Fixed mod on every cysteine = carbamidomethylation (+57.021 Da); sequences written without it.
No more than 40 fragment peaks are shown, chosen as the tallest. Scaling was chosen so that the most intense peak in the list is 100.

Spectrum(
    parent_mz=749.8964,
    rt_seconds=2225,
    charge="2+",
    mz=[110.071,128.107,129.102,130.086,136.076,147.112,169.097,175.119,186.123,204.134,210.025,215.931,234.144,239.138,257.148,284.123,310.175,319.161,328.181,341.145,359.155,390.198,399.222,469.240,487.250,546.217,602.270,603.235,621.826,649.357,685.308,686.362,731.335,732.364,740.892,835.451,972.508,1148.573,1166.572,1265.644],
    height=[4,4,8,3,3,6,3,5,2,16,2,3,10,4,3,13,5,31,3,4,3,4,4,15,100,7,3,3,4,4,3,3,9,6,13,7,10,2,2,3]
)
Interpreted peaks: 147.112 y1+; 234.144 y2+; 649.357 y7+; 835.451 y9+; 972.508 y10+; 621.826 y13++; 257.148 b2+; 328.181 b3+; 399.222 b4+; 1166.572 b12+; 1265.644 b13+; 129.102 y1-H2O+; 130.086 y1-NH3+; 239.138 b2-H2O+; 310.175 b3-H2O+; 1148.573 b12-H2O+; 128.107 a1+; 740.892 prec-H2O++; 110.071 immonium H
Call: [Acetyl]-ITAAQHSVTGSAVSK
Probability: 0.90
PTMs: acetylation on the N-terminus | Theoretical neutral mass: 1497.7787 Da | Mass error: -0.3 ppm | Matched intensity: 29% | Cleavages seen: 9 of 14 | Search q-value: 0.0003 | From protein: Phosphatidylinositol-binding clathrin assembly protein (Picalm, Q7M6Y3) | Position in protein: 10-24 | Stretches of unproven order: I1-T2, S7-V8, T9-A12

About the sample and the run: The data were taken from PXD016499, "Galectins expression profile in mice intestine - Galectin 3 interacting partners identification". The sample originates from Mus musculus. Recorded for this sample: strain: C57BL/6; material: jejunum enterocytes. The protein sample was treated with trypsin for digestion. Which fragmentation method? HCD.